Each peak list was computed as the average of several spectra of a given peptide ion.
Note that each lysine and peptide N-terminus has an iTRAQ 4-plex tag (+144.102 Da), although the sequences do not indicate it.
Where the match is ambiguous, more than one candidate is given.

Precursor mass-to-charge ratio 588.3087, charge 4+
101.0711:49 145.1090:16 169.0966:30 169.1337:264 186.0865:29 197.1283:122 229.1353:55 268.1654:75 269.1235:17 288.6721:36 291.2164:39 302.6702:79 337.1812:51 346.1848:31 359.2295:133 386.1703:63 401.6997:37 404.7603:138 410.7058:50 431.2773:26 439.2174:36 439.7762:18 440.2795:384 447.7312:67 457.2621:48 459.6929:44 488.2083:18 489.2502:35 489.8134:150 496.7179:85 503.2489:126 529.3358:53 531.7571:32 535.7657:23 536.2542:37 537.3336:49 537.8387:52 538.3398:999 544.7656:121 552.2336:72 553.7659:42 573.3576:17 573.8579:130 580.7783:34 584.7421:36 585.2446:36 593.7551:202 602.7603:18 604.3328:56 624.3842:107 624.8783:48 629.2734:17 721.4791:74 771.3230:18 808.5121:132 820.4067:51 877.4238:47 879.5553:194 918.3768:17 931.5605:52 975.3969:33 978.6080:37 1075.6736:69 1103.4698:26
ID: RSS[+79.9663]FSEGQTAPVASGTKK (confidence 55%); or RS[+79.9663]SFSEGQTAPVASGTKK (confidence 45%)
The site of the modification is ambiguous.
Fragment matches, assuming the first: 291.2164: y1, 721.4791: y4, 808.5121: y5, 404.7603: y5^2, 879.5553: y6, 440.2795: y6^2, 978.6080: y7, 489.8134: y7^2, 1075.6736: y8, 538.3398: y8^2, 359.2295: y8^3, 573.8579: y9^2, 624.3842: y10^2, 918.3768: b6, 459.6929: b6^2, 975.3969: b7, 488.2083: b7^2, 1103.4698: b8, 552.2336: b8^2, 602.7603: b9^2, 431.2773: y6-H2O^2, 529.3358: y8-H2O^2, 457.2621: b3-H3PO4, 229.1353: b3-H3PO4^2, 269.1235: b3-H2O^2, 604.3328: b4-H3PO4, 302.6702: b4-H3PO4^2, 771.3230: b5-H2O, 346.1848: b5-H3PO4^2, 386.1703: b5-H2O^2, 820.4067: b6-H3PO4, 410.7058: b6-H3PO4^2, 877.4238: b7-H3PO4, 439.2174: b7-H3PO4^2, 503.2489: b8-H3PO4^2, 553.7659: b9-H3PO4^2, 593.7551: b9-H2O^2, 629.2734: b10-H2O^2, 169.0966: internal AP, 169.1337: internal PV-CO, 186.0865: internal GQ, 197.1283: internal PV, 268.1654: internal APV, 101.0711: immonium Q, 145.1090: tag ion, 624.8783: y10^2+i

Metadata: Organism: Mus musculus. Frag. method: HCD.